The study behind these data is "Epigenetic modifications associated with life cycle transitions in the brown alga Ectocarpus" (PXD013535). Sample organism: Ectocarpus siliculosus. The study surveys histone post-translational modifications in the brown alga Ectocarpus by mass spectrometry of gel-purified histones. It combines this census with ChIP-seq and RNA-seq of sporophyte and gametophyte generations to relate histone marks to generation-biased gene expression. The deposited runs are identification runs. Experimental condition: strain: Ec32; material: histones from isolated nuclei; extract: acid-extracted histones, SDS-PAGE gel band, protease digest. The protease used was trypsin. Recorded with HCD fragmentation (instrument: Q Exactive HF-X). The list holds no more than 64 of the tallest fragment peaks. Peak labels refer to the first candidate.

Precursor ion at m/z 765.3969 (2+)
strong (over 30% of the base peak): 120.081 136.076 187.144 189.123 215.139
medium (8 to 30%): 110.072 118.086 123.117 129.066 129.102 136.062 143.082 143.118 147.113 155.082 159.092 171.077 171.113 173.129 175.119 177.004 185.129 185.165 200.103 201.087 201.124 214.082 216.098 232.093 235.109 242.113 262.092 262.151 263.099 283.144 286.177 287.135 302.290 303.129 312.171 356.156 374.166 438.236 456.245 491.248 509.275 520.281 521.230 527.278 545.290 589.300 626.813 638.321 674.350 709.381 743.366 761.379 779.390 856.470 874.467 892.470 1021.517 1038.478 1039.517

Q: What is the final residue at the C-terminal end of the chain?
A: Valine (V).

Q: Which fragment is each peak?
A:
imm F 120.081
a2 187.144
b2 215.139
y2 189.123
y1 118.086
b3 286.177
b9-H2O 874.467
internal SSG-H2O 214.082
b6-H2O 527.278
internal SSGA 303.129
internal SGA 216.098
internal SGAA 287.135
b8-H2O 761.379
internal GAA 200.103
internal SL 201.124
b9 892.470
b8 779.390
internal AA 143.082
y2-H2O 171.113
y7 638.321
y6 491.248
internal LA 185.129
b10-H2O 1021.517
internal SL-CO 173.129
b7-H2O 674.350
internal SSG 232.093
internal GA 129.066
b6 545.290
internal FS 235.109
b5-H2O 456.245

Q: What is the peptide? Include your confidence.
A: {"TLASTAFSLFSSGAAV": "99%"}

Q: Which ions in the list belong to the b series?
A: b2, b3, b6, b8 and b9.